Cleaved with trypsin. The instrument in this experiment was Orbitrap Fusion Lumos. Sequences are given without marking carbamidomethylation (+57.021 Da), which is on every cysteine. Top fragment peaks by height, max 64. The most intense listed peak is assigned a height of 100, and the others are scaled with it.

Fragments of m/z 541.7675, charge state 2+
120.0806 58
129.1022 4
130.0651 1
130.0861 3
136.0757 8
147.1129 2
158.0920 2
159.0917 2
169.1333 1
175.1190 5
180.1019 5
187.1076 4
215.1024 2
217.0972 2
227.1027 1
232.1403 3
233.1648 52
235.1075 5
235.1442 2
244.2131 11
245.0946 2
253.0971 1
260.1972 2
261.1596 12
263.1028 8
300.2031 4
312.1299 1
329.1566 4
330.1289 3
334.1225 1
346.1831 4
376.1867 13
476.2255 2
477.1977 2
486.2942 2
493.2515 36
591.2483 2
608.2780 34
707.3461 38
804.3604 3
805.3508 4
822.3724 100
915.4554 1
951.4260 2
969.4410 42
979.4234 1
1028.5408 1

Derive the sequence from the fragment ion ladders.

The precursor m/z of 541.7675 at charge 2+ translates to a neutral mass of 1081.520 Da.

y series | from C-terminus | start H2O + H+ (19.018):
y1 175.1190: +156.1012 = R
y2 232.1403: +57.0213 = G
y3 346.1831: +114.0428 = N
y4 493.2515: +147.0684 = F
y5 608.2780: +115.0265 = D
y6 707.3461: +99.0681 = V
y7 822.3724: +115.0263 = D
y8 969.4410: +147.0686 = F
The gap from the last y ion to the whole peptide (MH+) is 113.09, which corresponds to L/I

Beginning at a proton (1.007), read the b ions from the N-terminus:
b2 261.1596: +260.1523 = possibly F + L/I
b3 376.1867: +115.0271 = D

The peptide comes out as IFDVDFNGR, calculated mass 1081.519 Da. The steps do not tell L from I, so the letters chosen there are not shown by the ladders.

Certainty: confident, 99%
Assigned peaks: 120.0806 = imm. F; 158.0920 = y1-NH3; 175.1190 = y1; 187.1076 = internal-DV-CO; 215.1024 = internal-DV; 232.1403 = y2; 233.1648 = a2; 235.1075 = internal-FD-CO; 261.1596 = b2; 263.1028 = internal-FD; 329.1566 = y3-NH3; 330.1289 = internal-DVD; 346.1831 = y3; 376.1867 = b3; 476.2255 = y4-NH3; 477.1977 = internal-FDVD; 493.2515 = y4; 591.2483 = y5-NH3; 608.2780 = y5; 707.3461 = y6; 804.3604 = y7-H2O; 805.3508 = y7-NH3; 822.3724 = y7; 951.4260 = y8-H2O; 969.4410 = y8